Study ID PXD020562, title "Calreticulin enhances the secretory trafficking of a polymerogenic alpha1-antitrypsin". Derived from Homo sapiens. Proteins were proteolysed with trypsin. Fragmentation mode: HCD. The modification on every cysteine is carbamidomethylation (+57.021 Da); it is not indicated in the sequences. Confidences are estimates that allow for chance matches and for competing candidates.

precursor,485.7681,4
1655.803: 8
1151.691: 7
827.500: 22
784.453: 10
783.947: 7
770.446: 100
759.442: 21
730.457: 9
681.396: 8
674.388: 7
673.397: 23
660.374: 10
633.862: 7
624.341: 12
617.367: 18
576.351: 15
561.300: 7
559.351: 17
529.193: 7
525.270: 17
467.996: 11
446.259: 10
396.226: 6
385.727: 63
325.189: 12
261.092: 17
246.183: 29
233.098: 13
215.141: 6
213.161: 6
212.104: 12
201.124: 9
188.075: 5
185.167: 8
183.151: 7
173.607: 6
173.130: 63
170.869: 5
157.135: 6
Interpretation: MEIATKDPLNPIKQDVK
Conf.: 0.99
Other candidates: nothing close
Elemental formula: C85H146N22O27S; Error: -0.8 ppm; Explained intensity: 28%; Backbone bonds with an ion: 8 of 16; Neutral mass: 1939.043 Da
Assignments: 233.10 a2, 246.18 y2, 261.09 b2, 325.19 internal PLN, 576.35 y10(2+), 617.37 y5, 633.86 y11(2+), 681.40 internal PIKQDV, 730.46 y6, 783.95 y14(2+), 784.45 y14(2+) isotope, 827.50 y7, 1151.69 y10